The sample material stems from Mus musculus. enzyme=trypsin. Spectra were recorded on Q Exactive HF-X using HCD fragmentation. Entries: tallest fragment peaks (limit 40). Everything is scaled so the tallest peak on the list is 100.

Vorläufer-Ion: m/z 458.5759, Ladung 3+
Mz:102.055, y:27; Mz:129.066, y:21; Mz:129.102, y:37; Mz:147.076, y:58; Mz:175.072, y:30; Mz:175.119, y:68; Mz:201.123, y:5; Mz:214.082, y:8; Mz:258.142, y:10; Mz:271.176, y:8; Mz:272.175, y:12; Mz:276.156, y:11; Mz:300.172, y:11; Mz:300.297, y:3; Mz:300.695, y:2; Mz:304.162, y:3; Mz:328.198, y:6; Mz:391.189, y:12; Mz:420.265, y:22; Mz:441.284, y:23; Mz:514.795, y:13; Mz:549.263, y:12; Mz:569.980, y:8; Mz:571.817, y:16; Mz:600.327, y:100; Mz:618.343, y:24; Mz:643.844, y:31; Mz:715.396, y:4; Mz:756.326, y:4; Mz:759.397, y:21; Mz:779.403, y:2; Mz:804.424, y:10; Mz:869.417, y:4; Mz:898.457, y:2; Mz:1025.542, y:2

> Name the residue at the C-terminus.
R = arginine.

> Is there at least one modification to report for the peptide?
No, none.

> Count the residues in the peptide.
13 residues in total.

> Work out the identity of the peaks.
175.119 (y1); 304.162 (y2); 391.189 (y3); 549.263 (y5); 759.397 (y7); 514.795 (y9^2); 571.817 (y10^2); 600.327 (y11^2); 643.844 (y12^2); 175.072 (b2); 214.082 (b3-H2O); 147.076 (a2); 201.123 (internal LS); 102.055 (imm E)

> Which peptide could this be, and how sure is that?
{"SSGNIRPLSASER": 0.99}

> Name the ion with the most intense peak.
The peak at m/z 600.327 is the ion y11^2, which here means the last 11 residues (GNIRPLSASER), charge 2+.

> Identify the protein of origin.
PWWP domain-containing DNA repair factor 3A (Pwwp3a, Q6DID5), residues 275 to 287.

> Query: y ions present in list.
y1, y2, y3, y5, y7, y9, y10, y11 and y12.